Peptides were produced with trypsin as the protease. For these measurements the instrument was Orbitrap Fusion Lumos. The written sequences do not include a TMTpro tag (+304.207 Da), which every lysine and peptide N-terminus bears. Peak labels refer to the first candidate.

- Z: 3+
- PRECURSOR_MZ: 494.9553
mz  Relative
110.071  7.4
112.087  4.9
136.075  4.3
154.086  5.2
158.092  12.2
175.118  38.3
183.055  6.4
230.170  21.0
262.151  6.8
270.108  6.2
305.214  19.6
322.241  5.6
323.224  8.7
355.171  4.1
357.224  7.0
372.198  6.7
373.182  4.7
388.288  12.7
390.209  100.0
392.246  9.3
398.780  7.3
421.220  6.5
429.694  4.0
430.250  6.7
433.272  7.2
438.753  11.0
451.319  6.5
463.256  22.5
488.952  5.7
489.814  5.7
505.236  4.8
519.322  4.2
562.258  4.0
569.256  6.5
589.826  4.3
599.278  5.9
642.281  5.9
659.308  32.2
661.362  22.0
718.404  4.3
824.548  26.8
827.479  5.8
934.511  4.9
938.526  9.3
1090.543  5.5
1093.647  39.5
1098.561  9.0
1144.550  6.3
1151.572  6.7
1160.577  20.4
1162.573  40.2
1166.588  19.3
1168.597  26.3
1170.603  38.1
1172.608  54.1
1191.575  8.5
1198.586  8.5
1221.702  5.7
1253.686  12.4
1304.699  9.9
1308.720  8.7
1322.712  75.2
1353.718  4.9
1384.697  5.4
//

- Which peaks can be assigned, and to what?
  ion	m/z
y3	390.209
b5	1093.647
y1	175.118
y6	659.308
b2	824.548
intact tag	305.214
y1-NH3	158.092
b1	392.246
y2	262.151
y3-H2O	372.198
PGD internal	270.108
y6-NH3	642.281
prec-H2O³⁺	488.952
b4²⁺	489.814
b6	1221.702
R-NH3 immonium	112.087
y4	505.236
y3-NH3	373.182
y5	562.258

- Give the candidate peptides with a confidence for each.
  1. SKPGDQSR [confident, 99%]

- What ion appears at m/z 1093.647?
  The peak at m/z 1093.647 is assigned to b5, which represents the first 5 residues (SKPGD), charge 1+.